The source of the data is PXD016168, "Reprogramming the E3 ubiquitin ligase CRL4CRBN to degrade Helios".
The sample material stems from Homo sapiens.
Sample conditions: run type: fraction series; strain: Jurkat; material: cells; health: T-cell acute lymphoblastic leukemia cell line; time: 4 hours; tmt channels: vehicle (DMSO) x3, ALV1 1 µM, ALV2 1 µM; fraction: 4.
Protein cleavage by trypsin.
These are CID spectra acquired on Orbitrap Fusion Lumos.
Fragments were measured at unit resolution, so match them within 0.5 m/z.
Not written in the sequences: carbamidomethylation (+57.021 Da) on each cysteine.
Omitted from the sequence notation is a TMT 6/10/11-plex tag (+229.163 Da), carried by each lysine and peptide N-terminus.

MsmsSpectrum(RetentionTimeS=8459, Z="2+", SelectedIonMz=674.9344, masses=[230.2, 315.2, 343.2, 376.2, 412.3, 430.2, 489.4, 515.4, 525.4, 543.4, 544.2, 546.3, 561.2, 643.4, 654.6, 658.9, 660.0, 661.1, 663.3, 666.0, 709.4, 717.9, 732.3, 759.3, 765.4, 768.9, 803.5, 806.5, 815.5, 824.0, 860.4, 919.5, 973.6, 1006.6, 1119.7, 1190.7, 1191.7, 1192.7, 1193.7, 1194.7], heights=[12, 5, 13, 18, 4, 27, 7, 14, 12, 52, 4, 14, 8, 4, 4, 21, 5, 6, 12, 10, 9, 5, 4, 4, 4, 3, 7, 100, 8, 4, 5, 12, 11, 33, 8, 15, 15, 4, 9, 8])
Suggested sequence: LSLPYGLK
Estimated probability: 99%
Runners-up: nothing close
PTMs: only the fixed ones | Chemical formula: C59[13C]8H111N11[15N]2O15 | Intensity explained: 69% | Cleavages seen: 7 of 7 | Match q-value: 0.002 | Residues the ladder does not order: none
What each peak is: 315.2 a1; 343.2 b1; 376.2 y1; 412.3 b2-H2O; 430.2 b2; 489.4 y2; 515.4 a3; 525.4 b3-H2O; 543.4 b3; 544.2 b3 13C; 546.3 y3; 666.0 prec-H2O++; 709.4 y4; 803.5 b5; 806.5 y5; 860.4 b6; 919.5 y6; 973.6 b7; 1006.6 y7